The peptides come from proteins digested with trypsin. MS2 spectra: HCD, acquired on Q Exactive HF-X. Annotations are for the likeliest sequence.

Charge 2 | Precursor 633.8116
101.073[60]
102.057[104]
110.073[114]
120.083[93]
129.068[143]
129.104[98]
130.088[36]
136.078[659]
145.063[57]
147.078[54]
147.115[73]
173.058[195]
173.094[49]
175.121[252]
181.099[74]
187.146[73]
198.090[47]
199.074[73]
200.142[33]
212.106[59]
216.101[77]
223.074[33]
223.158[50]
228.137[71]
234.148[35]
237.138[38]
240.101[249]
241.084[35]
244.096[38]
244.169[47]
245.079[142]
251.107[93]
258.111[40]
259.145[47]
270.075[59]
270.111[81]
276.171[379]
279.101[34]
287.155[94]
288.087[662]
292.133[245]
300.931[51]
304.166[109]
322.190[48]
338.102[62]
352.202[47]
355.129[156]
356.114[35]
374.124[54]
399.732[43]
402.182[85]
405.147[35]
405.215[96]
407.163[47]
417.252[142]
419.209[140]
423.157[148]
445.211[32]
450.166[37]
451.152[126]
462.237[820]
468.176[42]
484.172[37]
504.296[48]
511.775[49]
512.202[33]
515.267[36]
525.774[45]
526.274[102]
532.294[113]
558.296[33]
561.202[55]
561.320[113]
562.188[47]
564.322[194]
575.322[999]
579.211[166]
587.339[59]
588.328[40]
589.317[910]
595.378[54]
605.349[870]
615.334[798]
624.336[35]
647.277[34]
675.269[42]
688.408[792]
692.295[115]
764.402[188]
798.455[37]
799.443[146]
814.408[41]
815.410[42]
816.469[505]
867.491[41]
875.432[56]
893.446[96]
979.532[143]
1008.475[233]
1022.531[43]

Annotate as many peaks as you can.
y1 +R 175.121; y2 +T 276.171; y3 +E 405.215; y4 +G 462.237; y5 +I 575.322; y6 +I 688.408; y7 +Q 816.469; y8 +Y 979.532; b2 +DG 173.058; b3 +D 288.087; b4 +Y 451.152; b5 +Q 579.211; b6 +I 692.295; y2-NH3 259.145; y4-NH3 445.211; y5-NH3 558.296; y7-H2O 798.455; y7-NH3 799.443; y7-H2O++ 399.732; b3-H2O 270.075; b5-H2O 561.202; b5-NH3 562.188; b6-NH3 675.269; a2 145.063; a4 423.157; internal DY-CO 251.107; internal DY 279.101; internal YQ 292.133; internal DYQ 407.163; imm(Q) 101.073; imm(E) 102.057; imm(Y) 136.078

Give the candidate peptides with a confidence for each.
DGDYQIIGETR
Reliability: very high, 99%
Looks chimeric with: EQDEEAFLER (2+, m/z 633.29): b2 258.111; y2 304.166; y3 417.252; y4 564.322; y6 764.402; y7 893.446; y8 1008.475